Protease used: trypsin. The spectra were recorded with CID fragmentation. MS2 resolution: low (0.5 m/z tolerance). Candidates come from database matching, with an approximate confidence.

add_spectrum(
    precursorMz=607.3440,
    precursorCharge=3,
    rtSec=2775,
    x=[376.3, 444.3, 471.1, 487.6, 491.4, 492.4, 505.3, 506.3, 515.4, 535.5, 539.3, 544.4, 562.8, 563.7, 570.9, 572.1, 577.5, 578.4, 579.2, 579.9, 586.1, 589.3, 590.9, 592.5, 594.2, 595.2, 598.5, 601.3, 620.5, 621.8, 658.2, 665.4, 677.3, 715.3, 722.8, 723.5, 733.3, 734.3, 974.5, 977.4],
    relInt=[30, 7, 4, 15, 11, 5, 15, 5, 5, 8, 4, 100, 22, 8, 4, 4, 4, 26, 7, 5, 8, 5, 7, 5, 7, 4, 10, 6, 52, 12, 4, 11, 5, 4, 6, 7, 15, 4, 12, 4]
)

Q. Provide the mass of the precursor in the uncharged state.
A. That works out to 1819.010 Da: (m/z − 1.00728) × 3.

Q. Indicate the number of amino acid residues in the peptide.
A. Number of residues: 12.

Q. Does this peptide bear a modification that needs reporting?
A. Yep: a TMT 6/10/11-plex tag on the N-terminus and a TMT 6/10/11-plex tag on K12.

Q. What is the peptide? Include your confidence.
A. {"[TMT6plex]-LYPEGGQLLDEK[TMT6plex]": "99%"}

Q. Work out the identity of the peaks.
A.
| m/z | ion |
|---|---|
| 544.4 | b8++ |
| 620.5 | y3 |
| 376.3 | y1 |
| 733.3 | y4 |
| 487.6 | b7++ or y6++ |
| 505.3 | y2 |
| 974.5 | y6 or b7 |
| 722.8 | b11++ |
| 734.3 | y4 13C |

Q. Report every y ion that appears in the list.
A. y1, y2, y3 and y4.

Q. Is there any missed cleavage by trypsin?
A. None.

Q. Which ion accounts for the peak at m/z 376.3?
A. Assignment for m/z 376.3: y1, i.e. the last residue (K), charge 1+.

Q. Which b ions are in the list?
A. b8 and b11.